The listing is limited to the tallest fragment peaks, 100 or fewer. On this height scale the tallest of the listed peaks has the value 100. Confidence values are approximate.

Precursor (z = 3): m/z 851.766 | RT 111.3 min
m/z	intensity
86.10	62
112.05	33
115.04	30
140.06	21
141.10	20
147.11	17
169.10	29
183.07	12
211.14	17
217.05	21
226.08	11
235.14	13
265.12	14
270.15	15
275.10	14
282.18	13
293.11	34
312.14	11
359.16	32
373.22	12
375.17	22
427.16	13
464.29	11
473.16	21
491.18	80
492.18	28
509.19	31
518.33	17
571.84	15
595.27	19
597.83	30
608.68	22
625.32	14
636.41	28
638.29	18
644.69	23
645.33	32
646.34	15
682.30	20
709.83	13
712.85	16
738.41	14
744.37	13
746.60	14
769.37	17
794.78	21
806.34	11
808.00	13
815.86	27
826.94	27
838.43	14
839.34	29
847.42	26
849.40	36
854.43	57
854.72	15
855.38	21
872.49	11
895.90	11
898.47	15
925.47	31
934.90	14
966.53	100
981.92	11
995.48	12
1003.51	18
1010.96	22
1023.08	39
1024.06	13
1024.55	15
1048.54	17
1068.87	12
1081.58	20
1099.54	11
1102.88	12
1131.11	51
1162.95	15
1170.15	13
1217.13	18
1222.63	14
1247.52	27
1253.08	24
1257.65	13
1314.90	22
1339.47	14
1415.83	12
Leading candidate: EYTDLPALLIQQIEHFFANYK, 0.90
Mods: none
Chemical formula: C121H177N27O34
Bond coverage: 5 of 20
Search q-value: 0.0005
Protein: Inorganic pyrophosphatase (ppa, Q88QF6)
Organism: Pseudomonas putida
Precursor neutral mass: 2552.276 Da
Residues the ladder does not order: E1-Y2, T3-D4, P6-I10, Q11-Y20
Labelled peaks:
966.53  y16 2+
491.18  b4-H2O
86.10  immonium L/I
1131.11  y19 2+
1023.08  y17 2+
293.11  b2
509.19  b4
147.11  y1
712.85  y11 2+
275.10  b2-H2O
265.12  a2

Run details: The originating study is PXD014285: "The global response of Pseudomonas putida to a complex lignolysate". The sample was sourced from Pseudomonas putida KT2440. Cell pellet proteins extracted, quantified by BioRad DC assay, reduced, alkylated, trypsin digested; 20 ug peptides analysed on Agilent 1290 UHPLC coupled to 6550 iFunnel Q-TOF. Conditions of this sample: strain: KT2440; material: cell pellet; time: 10 hours. Digestion protease: trypsin. Acquisition instrument: 6550 iFunnel Q-TOF LC/MS.